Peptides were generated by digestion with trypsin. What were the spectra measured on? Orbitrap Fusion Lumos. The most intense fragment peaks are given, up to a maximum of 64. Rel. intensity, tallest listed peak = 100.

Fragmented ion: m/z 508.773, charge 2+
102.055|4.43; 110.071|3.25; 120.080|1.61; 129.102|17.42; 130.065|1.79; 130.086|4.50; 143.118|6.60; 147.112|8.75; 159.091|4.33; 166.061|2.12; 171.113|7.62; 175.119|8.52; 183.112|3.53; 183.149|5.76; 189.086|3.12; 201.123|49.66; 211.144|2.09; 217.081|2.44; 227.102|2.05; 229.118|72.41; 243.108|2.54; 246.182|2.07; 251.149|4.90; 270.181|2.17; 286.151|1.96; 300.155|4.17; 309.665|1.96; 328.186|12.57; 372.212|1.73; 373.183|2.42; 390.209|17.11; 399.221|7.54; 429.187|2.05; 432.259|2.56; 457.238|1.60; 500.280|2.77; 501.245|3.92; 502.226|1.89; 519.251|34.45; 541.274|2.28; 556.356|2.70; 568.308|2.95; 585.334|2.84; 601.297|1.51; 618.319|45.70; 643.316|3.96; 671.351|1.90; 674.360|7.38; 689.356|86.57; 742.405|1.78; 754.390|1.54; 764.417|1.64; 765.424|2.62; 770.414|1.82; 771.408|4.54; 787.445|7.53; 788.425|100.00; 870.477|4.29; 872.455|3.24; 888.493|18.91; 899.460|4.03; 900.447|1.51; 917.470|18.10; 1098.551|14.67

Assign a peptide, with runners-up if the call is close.
#1 VEVAVESQR (99%)

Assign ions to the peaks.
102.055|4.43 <imm(E)>; 110.071|3.25 <?>; 120.080|1.61 <?>; 129.102|17.42 <?>; 130.065|1.79 <?>; 130.086|4.50 <?>; 143.118|6.60 <internal VA-CO>; 147.112|8.75 <?>; 159.091|4.33 <?>; 166.061|2.12 <?>; 171.113|7.62 <internal VA>; 175.119|8.52 <y1+>; 183.112|3.53 <?>; 183.149|5.76 <?>; 189.086|3.12 <internal ES-CO>; 201.123|49.66 <a2+>; 211.144|2.09 <?>; 217.081|2.44 <internal ES>; 227.102|2.05 <?>; 229.118|72.41 <b2+>; 243.108|2.54 <?>; 246.182|2.07 <?>; 251.149|4.90 <?>; 270.181|2.17 <internal VAV>; 286.151|1.96 <y2-NH3+>; 300.155|4.17 <internal EVA>; 309.665|1.96 <y5++>; 328.186|12.57 <b3+>; 372.212|1.73 <?>; 373.183|2.42 <y3-NH3+>; 390.209|17.11 <y3+>; 399.221|7.54 <b4+>; 429.187|2.05 <?>; 432.259|2.56 <?>; 457.238|1.60 <?>; 500.280|2.77 <?>; 501.245|3.92 <y4-H2O+>; 502.226|1.89 <y4-NH3+>; 519.251|34.45 <y4+>; 541.274|2.28 <?>; 556.356|2.70 <?>; 568.308|2.95 <?>; 585.334|2.84 <?>; 601.297|1.51 <y5-NH3+>; 618.319|45.70 <y5+>; 643.316|3.96 <?>; 671.351|1.90 <y6-H2O+>; 674.360|7.38 <?>; 689.356|86.57 <y6+>; 742.405|1.78 <?>; 754.390|1.54 <?>; 764.417|1.64 <?>; 765.424|2.62 <?>; 770.414|1.82 <y7-H2O+>; 771.408|4.54 <?>; 787.445|7.53 <?>; 788.425|100.00 <y7+>; 870.477|4.29 <?>; 872.455|3.24 <?>; 888.493|18.91 <?>; 899.460|4.03 <y8-H2O+>; 900.447|1.51 <y8-NH3+>; 917.470|18.10 <y8+>; 1098.551|14.67 <?>